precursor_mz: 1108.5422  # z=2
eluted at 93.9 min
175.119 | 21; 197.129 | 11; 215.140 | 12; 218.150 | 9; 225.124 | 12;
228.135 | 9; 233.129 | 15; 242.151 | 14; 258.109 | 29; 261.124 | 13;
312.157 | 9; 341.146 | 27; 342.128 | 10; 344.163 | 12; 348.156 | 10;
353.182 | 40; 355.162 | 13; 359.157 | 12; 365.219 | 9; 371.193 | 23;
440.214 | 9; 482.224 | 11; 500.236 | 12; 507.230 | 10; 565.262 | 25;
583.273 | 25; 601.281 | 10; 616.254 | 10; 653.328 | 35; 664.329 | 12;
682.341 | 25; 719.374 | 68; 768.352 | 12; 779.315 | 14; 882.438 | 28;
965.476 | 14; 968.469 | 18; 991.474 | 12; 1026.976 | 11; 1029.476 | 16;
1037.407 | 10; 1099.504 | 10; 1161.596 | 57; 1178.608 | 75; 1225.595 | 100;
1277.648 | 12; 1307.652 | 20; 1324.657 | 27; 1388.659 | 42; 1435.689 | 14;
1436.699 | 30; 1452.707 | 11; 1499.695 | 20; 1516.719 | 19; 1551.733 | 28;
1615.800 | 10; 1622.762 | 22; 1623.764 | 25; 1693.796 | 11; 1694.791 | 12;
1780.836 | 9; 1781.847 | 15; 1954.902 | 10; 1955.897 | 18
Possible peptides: {"ELQETVQYPVM[Oxidation]YPEQFAK": 0.99}
Formula: C101H150N22O32S | Precursor mass error: +8.6 ppm | Explained intensity: 59% | Order not fixed by the main ion series: E1-Q3, P9-V10, P13-Q15, A17-K18
Ions assigned: internal PV (197.129); a2 (215.140); y2 (218.150); b2-H2O (225.124); internal VQ (228.135); internal YP-CO (233.129); internal LQ (242.151); internal QE (258.109); internal YP (261.124); internal QET-H2O (341.146); internal PVM[Oxidation] (344.163); b3-H2O (353.182); internal PEQ (355.162); internal QET (359.157); y3 (365.219); b3 (371.193); b4-H2O (482.224); b4 (500.236); internal YPVM[Oxidation] (507.230); b5-H2O (583.273); b5 (601.281); b6-H2O (682.341); y6 (719.374); y7 (882.438); y8-CH4SO (965.476); b8 (991.474); y8 (1029.476); y10-CH4SO (1161.596); y10 (1225.595); y11-CH4SO (1324.657); y11 (1388.659); y12-NH3 (1499.695); y12 (1516.719); y13 (1615.800)

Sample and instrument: Digestion protease: trypsin. The peptides were measured on Q Exactive.